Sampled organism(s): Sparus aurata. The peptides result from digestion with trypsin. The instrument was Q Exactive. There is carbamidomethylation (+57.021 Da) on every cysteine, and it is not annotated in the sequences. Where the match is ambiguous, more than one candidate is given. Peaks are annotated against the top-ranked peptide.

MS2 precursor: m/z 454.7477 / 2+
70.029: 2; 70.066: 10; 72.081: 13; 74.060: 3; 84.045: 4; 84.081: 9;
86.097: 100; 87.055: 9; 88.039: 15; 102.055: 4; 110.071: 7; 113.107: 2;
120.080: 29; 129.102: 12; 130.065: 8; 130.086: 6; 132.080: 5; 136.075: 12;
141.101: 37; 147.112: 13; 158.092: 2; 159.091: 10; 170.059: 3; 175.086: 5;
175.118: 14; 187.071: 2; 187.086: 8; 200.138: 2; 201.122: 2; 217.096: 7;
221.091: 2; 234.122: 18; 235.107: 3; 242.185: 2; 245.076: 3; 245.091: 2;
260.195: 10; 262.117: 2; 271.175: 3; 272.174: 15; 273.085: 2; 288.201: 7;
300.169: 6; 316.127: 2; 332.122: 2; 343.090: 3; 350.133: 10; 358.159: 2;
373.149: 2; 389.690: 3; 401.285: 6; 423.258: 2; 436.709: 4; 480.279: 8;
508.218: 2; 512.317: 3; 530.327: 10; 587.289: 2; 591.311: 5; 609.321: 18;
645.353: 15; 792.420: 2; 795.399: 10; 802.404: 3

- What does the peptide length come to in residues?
  7 residues long.

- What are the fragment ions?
  147.112 y1
260.195 y2
423.258 y3
480.279 y4
609.321 y5
795.399 y6
300.169 b2
129.102 y1-18
130.086 y1-17
242.185 y2-18
591.311 y5-18
389.690 y6-17^2+
272.174 a2
187.071 EG internal
221.091 GY internal
316.127 WE internal
332.122 EGY-18 internal
350.133 EGY internal
373.149 WEG internal
84.045 imm(E-18)
84.081 imm(K-17)
86.097 imm(L/I)
102.055 imm(E)
136.075 imm(Y)
159.091 imm(W)

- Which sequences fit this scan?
  1. LWEGYLK | 99%

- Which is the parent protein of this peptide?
  Glutathione S-transferase rho (LOC115578778, A0A671U177), residues 146 to 152.